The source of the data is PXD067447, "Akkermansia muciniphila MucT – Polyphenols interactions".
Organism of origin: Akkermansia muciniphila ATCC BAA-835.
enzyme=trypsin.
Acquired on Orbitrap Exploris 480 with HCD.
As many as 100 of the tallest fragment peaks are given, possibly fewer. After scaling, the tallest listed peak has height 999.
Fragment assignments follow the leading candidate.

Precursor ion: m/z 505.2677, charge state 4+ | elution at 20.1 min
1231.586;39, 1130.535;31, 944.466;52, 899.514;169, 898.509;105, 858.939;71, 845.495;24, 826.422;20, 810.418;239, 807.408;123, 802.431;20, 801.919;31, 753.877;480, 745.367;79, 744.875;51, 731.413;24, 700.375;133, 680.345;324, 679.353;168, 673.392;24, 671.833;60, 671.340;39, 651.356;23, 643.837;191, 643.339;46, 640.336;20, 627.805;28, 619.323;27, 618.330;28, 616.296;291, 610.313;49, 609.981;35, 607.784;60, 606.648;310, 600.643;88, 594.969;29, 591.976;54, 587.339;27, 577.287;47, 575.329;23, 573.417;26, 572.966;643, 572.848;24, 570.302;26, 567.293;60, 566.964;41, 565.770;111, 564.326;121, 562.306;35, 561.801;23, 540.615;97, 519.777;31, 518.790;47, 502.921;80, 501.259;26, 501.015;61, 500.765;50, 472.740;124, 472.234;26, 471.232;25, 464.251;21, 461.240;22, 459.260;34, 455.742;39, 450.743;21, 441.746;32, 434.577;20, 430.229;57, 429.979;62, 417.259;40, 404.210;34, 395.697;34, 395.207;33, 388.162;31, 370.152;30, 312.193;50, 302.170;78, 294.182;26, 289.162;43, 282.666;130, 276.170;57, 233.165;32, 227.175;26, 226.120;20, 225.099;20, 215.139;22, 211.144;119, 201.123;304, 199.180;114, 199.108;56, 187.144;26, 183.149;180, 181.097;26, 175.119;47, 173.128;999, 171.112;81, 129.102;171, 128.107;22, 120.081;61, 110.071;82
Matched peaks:
175.119: y1
289.162: y2
417.259: y3
564.326: y4
282.666: y4++
679.353: y5
807.408: y6
404.210: y6++
944.466: y7
472.740: y7++
1130.535: y9
565.770: y9++
1231.586: y10
616.296: y10++
680.345: y11++
753.877: y12++
502.921: y12+++
810.418: y13++
540.615: y13+++
858.939: y14++
572.966: y14+++
429.979: y14++++
606.648: y15+++
201.123: b2
302.170: b3
395.207: y6-H2O++
395.697: y6-NH3++
607.784: y10-NH3++
671.340: y11-H2O++
671.833: y11-NH3++
744.875: y12-H2O++
745.367: y12-NH3++
173.128: a2
500.765: p-H2O++++
501.015: p-NH3++++
171.112: int(TP-CO)
181.097: int(TP-H2O)
183.149: int(PL-CO)
187.144: int(LT-CO)
199.108: int(TP)
211.144: int(PL)
215.139: int(LT)
276.170: int(FK)
294.182: int(LTP-H2O)
312.193: int(LTP)
459.260: int(TPLF)
110.071: immonium H
120.081: immonium F
430.229: y14++++ isotope
Best match: SLTPLFKTGEHQDFKNR (99%)
Monoisotopic mass: 2017.0381 Da
Intensity explained: 74%
Taxon: Akkermansia muciniphila
Precursor neutral mass: 2017.042 Da